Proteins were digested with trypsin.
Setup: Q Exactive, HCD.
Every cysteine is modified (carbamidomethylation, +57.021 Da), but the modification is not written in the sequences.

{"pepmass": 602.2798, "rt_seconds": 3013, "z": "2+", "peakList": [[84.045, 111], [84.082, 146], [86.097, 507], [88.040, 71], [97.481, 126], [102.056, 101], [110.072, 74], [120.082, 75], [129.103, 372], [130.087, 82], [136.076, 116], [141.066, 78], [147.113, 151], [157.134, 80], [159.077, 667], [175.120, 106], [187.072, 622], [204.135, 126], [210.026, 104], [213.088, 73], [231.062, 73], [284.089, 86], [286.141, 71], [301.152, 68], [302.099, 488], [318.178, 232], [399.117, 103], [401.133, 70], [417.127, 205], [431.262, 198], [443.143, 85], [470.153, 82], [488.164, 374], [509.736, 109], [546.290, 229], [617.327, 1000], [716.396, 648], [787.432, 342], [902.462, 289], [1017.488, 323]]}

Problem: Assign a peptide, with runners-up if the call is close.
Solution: DADDAVADLNGK, 99%

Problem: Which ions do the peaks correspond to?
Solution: 147.11: y1, 204.14: y2, 318.18: y3, 431.26: y4, 546.29: y5, 617.33: y6, 716.40: y7, 787.43: y8, 902.46: y9, 1017.49: y10, 187.07: b2, 302.10: b3, 417.13: b4, 488.16: b5, 129.10: y1-H2O, 130.09: y1-NH3, 301.15: y3-NH3, 284.09: b3-H2O, 399.12: b4-H2O, 470.15: b5-H2O, 88.04: a1, 159.08: a2, 231.06: internal DD, 286.14: internal DAV, 84.08: imm K-NH3, 86.10: imm L/I